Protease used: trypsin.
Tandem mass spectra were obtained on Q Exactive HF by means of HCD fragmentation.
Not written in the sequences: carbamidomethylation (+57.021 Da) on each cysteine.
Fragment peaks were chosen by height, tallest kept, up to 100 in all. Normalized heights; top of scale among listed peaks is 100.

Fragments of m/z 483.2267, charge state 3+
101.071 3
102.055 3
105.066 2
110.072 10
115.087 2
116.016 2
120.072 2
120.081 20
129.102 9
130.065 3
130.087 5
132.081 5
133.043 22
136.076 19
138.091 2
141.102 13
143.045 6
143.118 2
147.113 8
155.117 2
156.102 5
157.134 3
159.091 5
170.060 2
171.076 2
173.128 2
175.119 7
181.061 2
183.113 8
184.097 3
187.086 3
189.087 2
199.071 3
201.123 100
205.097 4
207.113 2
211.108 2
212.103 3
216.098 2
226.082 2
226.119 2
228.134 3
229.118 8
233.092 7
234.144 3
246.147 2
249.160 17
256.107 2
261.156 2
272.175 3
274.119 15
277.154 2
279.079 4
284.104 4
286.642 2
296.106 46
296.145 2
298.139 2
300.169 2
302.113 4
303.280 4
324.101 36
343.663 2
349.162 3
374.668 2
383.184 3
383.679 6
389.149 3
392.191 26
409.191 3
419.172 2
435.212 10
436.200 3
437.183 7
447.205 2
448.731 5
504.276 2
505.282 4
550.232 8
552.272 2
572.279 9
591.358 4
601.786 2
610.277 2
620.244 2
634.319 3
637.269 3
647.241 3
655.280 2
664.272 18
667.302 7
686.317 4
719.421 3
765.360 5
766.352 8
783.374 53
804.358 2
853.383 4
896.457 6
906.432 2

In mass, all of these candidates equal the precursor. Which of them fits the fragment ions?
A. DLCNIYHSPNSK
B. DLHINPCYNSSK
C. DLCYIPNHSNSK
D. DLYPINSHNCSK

Answer: C

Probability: 0.99
Labelled peaks: 201.123 [a2], 783.374 [y7], 296.106 [CY-CO internal], 324.101 [CY internal], 392.191 [y7(2+)], 133.043 [immonium C(cam)], 136.076 [immonium Y], 249.160 [YI-CO internal], 274.119 [LC internal], 110.072 [immonium H], 435.212 [y4], 572.279 [y5], 129.102 [y1-H2O], 229.118 [b2], 766.352 [y7-NH3], 147.113 [y1], 550.232 [PNHSN internal], 437.183 [LCY internal], 896.457 [y8], 383.679 [y7-NH3(2+)], 765.360 [y7-H2O], 130.087 [y1-NH3], 448.731 [y8(2+)], 686.317 [y6], 637.269 [PNHSNS internal], 212.103 [PN internal], 234.144 [y2], 349.162 [PNH internal], 383.184 [y7-H2O(2+)], 389.149 [b3], 610.277 [y10(2+)], 211.108 [b2-H2O], 343.663 [y6(2+)], 286.642 [y5(2+)], 277.154 [YI internal]